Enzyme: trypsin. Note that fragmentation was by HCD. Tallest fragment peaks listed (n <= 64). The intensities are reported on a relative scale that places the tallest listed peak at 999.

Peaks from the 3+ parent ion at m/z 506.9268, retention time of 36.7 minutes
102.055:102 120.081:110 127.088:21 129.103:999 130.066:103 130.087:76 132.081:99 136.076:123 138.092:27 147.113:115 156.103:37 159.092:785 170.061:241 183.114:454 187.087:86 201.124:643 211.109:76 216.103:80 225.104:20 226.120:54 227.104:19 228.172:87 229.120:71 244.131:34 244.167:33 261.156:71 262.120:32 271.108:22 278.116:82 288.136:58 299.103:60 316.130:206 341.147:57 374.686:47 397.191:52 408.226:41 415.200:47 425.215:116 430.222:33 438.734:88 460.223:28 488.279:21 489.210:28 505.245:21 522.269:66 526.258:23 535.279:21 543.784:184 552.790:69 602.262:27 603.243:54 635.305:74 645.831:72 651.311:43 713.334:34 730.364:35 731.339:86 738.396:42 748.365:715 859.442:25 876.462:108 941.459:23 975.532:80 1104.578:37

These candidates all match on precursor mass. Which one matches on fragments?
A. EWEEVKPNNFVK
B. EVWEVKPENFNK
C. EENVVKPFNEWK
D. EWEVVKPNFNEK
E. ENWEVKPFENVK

Choose B, EVWEVKPENFNK. How many b and y ions does each candidate match? 2 for A, 15 for B, 1 for C, 8 for D and 1 for E.

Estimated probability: 0.99
Peak labels:
y1+ +K 147.11
y2+ +N 261.16
y3+ +F 408.23
y4+ +N 522.27
y5+ +E 651.31
y6+ +P 748.37
y6++ 374.69
y7+ +K 876.46
y7++ 438.73
y8+ +V 975.53
y9+ +E 1104.58
y9++ 552.79
y10++ +W 645.83
b2+ +EV 229.12
b3+ +W 415.20
y1-H2O+ 129.10
y1-NH3+ 130.09
y2-NH3+ 244.13
y4-NH3+ 505.25
y6-NH3+ 731.34
y7-NH3+ 859.44
y7-NH3++ 430.22
y9-H2O++ 543.78
b2-H2O+ 211.11
b3-H2O+ 397.19
a1+ 102.06
a2+ 201.12
PE internal 227.10
VK internal 228.17
NF internal 262.12
WE-CO internal 288.14
WE internal 316.13
PEN internal 341.15
PENFN internal 602.26
Imm-F 120.08
Imm-W 159.09